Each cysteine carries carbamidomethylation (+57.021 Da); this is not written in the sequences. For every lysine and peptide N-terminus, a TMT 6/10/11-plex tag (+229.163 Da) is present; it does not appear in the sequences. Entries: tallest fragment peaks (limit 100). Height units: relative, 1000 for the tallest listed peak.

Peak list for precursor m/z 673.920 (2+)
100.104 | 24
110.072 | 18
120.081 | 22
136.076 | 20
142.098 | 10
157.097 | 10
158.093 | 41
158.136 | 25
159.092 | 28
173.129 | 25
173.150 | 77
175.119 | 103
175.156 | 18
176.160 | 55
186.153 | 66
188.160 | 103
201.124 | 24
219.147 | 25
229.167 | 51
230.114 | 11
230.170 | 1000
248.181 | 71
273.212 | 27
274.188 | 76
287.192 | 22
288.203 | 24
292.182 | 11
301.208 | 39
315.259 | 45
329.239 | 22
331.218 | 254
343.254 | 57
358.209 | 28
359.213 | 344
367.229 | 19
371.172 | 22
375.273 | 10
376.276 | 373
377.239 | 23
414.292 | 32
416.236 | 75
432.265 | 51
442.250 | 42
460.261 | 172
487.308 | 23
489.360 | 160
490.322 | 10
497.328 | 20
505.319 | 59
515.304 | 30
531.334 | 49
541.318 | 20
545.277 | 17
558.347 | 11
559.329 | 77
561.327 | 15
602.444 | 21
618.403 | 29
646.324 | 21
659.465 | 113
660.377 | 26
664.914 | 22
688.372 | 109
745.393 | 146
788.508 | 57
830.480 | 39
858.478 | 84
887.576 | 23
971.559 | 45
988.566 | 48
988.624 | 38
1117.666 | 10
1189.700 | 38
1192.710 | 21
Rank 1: ETVEGIIK (prob. 0.99)
Modifications: only the fixed ones
Monoisotopic mass: 1345.8223 Da
Intensity explained: 67%
Bond coverage: 7 of 7
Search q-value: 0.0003
Marked peaks: 376.276 y1 | 489.360 y2 | 602.444 y3 | 659.465 y4 | 788.508 y5 | 887.576 y6 | 988.624 y7 | 359.213 b1 | 460.261 b2 | 559.329 b3 | 688.372 b4 | 745.393 b5 | 858.478 b6 | 971.559 b7 | 442.250 b2-H2O | 541.318 b3-H2O | 331.218 a1 | 432.265 a2 | 531.334 a3 | 660.377 a4 | 830.480 a6 | 664.914 p-H2O²⁺ | 173.129 int(TV-CO) | 201.124 int(TV) | 230.170 cleaved tag

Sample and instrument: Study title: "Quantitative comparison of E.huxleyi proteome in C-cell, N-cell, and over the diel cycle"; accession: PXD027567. This one is from Emiliania huxleyi. Enzymatic digestion was performed using trypsin. The mass spectrometer used was Q Exactive HF, with HCD as the fragmentation method.